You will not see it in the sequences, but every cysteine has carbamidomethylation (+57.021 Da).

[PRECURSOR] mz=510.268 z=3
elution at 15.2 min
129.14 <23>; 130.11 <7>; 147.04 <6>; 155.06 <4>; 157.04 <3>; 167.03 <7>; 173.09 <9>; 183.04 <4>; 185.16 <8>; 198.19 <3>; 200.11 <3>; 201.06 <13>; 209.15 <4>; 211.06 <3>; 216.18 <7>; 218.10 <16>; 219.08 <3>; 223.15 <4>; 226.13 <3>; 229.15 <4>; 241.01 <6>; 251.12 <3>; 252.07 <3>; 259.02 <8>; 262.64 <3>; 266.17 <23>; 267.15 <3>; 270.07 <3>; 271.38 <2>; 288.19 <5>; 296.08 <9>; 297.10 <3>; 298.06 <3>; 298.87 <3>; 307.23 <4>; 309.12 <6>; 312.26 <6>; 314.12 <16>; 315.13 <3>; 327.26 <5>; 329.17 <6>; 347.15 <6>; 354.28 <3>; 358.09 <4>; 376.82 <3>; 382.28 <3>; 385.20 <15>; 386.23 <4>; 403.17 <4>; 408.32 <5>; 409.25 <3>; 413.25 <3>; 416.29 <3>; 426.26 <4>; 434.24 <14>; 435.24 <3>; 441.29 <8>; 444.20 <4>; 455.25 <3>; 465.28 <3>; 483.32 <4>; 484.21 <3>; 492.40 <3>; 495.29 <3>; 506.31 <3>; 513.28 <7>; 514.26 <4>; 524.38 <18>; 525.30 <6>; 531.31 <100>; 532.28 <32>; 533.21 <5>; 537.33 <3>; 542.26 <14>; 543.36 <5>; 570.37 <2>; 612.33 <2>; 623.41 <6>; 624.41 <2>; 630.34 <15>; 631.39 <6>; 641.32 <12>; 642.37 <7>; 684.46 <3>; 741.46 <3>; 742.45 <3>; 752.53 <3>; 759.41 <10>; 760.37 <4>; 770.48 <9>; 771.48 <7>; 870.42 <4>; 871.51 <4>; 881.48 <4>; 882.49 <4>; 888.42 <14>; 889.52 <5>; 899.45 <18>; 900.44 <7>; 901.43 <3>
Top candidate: SKGPATVEEVPSEAK, 0.99
Calculated monoisotopic mass: 1527.7781 Da
Intensity explained: 55%
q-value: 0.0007
Neutral mass: 1527.782 Da
Stretches of unproven order: S1-K2, G3-A5
Peak labels: [(147.04, "y1"), (218.10, "y2"), (347.15, "y3"), (434.24, "y4"), (531.31, "y5"), (266.17, "y5++"), (630.34, "y6"), (759.41, "y7"), (888.42, "y8"), (216.18, "b2"), (441.29, "b5"), (542.26, "b6"), (641.32, "b7"), (770.48, "b8"), (899.45, "b9"), (129.14, "y1-H2O"), (201.06, "y2-NH3"), (513.28, "y5-H2O"), (524.38, "b6-H2O"), (435.24, "y4 isotope"), (532.28, "y5 isotope"), (543.36, "b6 isotope"), (631.39, "y6 isotope"), (760.37, "y7 isotope"), (889.52, "y8 isotope"), (900.44, "b9 isotope")]

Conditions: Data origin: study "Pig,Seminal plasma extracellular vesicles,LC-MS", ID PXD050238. organism=Sus scrofa domesticus. Recorded for this sample: strain: Yorkshire; material: seminal plasma extracellular vesicles; extract: ultracentrifugation-isolated vesicles, urea lysis, FASP trypsin digest. The protease used was trypsin. Run on Orbitrap Fusion, fragmented with HCD. MS2 resolution: low (0.5 m/z tolerance).